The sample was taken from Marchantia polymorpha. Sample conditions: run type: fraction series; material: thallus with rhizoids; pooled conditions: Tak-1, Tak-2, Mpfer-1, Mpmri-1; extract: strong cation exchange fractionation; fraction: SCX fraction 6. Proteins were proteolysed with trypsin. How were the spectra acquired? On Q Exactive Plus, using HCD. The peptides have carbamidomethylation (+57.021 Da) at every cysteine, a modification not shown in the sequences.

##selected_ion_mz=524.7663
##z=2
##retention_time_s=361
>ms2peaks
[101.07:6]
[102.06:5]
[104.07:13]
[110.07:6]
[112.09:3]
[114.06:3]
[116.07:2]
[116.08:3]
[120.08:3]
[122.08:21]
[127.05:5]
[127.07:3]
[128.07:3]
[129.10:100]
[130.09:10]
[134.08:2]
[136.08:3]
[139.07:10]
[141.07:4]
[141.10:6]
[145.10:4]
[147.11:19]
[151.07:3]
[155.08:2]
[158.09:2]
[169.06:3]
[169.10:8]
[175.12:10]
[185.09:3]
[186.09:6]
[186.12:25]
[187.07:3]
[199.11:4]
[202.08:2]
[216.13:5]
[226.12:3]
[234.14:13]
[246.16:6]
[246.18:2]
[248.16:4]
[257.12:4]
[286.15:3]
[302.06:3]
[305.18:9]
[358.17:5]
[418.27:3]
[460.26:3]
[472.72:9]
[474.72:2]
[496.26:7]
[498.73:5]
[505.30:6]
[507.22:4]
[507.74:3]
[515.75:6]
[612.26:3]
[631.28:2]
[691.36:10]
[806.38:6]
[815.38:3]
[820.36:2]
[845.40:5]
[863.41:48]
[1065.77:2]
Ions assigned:
| m/z | ion |
|---|---|
| 147.11 | y1 +K |
| 234.14 | y2 +S |
| 305.18 | y3 +A |
| 418.27 | y4 +L |
| 505.30 | y5 +S |
| 691.36 | y7 +GE |
| 806.38 | y8 +D |
| 863.41 | y9 +G |
| 496.26 | y10 2+ +K |
| 186.12 | b2 +GK |
| 358.17 | b4 +GD |
| 815.38 | b9 |
| 129.10 | y1-H2O |
| 130.09 | y1-NH3 |
| 216.13 | y2-H2O |
| 845.40 | y9-H2O |
| 169.10 | b2-NH3 |
| 226.12 | b3-NH3 |
| 515.75 | prec-H2O 2+ |
| 102.06 | E immonium |
Leading candidate: GKGDGESLASK
Confidence: confident
PTMs: none
Elemental formula: C42H73N13O18
Calculated monoisotopic mass: 1047.5197 Da
Error: -1.5 ppm
Matched intensity: 61%
Bond coverage: 9 of 10
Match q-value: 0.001
From protein: Phosphoglycerate kinase (AXG93_1543s1030, A0A176VXE6)